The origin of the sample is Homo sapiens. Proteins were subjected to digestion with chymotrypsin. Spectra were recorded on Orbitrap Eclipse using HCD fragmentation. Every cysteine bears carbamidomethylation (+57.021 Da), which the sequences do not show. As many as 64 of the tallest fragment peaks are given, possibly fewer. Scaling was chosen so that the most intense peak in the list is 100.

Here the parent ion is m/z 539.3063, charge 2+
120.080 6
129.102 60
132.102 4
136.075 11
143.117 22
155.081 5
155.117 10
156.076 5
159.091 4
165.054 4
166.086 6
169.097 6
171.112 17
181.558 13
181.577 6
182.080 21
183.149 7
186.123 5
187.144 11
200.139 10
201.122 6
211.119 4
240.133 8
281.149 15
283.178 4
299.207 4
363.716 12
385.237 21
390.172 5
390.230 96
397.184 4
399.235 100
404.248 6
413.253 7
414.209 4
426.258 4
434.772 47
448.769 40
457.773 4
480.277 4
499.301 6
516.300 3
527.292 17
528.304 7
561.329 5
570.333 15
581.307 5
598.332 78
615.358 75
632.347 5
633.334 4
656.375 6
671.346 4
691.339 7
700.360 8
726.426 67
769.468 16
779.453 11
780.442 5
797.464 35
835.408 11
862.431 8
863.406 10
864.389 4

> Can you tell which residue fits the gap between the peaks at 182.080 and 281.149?
Gap: 99.069 | Match: valine (V) | Residue mass: 99.068

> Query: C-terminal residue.
The residue is tyrosine (Y).

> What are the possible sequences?
1. ARDALAKAVY (99%)

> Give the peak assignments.
182.080 = y1, 281.149 = y2, 480.277 = y4, 414.209 = b4, 527.292 = b5, 598.332 = b6, 726.426 = b7, 363.716 = b7^2, 797.464 = b8, 399.235 = b8^2, 448.769 = b9^2, 211.119 = b2-NH3, 397.184 = b4-NH3, 581.307 = b6-NH3, 779.453 = b8-H2O, 780.442 = b8-NH3, 390.230 = b8-H2O^2, 499.301 = a5, 570.333 = a6, 769.468 = a8, 143.117 = AV-CO internal, 171.112 = AV internal, 200.139 = AK internal, 299.207 = KAV internal, 136.075 = imm Y

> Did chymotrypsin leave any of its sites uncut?
Missed cleavage count: 1; located after L5.

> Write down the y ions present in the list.
y1, y2 and y4.

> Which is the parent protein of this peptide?
Unconventional myosin-Ic (MYO1C, O00159), residues 377 to 386.